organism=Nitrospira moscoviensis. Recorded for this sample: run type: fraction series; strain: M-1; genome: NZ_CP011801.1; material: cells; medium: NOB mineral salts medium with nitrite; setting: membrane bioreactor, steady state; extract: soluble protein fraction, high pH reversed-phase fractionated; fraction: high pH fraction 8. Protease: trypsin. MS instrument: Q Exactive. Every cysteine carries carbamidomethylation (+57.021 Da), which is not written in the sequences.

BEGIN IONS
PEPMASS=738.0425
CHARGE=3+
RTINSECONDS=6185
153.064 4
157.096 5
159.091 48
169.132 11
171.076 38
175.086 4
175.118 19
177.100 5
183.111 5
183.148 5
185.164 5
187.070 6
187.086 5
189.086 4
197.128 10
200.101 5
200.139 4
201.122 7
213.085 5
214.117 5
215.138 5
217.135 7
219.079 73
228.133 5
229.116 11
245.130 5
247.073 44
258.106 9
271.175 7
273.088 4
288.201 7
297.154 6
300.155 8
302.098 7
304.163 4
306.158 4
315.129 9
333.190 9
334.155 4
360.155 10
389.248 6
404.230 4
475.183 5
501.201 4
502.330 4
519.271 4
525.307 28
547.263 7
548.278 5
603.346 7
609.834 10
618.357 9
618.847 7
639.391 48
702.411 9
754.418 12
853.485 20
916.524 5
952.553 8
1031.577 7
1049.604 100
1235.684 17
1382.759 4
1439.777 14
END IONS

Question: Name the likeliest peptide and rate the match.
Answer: DMLDAAGVGFWPVVDHLTLR
Estimated probability: 0.99

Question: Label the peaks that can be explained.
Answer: 157.096 = internal-GV; 159.091 = imm(W); 169.132 = internal-PV-CO; 175.118 = y1+; 187.070 = internal-DA; 197.128 = internal-PV; 200.101 = internal-AAG; 201.122 = internal-LD-CO; 214.117 = internal-GVG; 215.138 = internal-LT; 217.135 = internal-ML-CO; 219.079 = a2+; 228.133 = internal-AGV; 229.116 = internal-LD; 245.130 = internal-ML; 247.073 = b2+; 258.106 = internal-DAA; 271.175 = y2-NH3+; 288.201 = y2+; 300.155 = internal-LDA; 304.163 = internal-VGF; 306.158 = internal-FW-CO; 315.129 = internal-DAAG; 334.155 = internal-FW; 360.155 = b3+; 389.248 = y3+; 475.183 = b4+; 502.330 = y4+; 525.307 = y9++; 548.278 = internal-PVVDH; 609.834 = y10-NH3++; 639.391 = y5+; 754.418 = y6+; 853.485 = y7+; 952.553 = y8+; 1049.604 = y9+; 1235.684 = y10+; 1382.759 = y11+; 1439.777 = y12+

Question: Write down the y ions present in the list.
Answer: y1, y2, y3, y4, y5, y6, y7, y8, y9, y10, y11 and y12.

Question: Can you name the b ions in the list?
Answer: b2, b3 and b4.

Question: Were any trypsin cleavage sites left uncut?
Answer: Zero.

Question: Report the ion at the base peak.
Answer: mz=1049.604; ion=y9+; description=the last 9 residues (PVVDHLTLR), charge 1+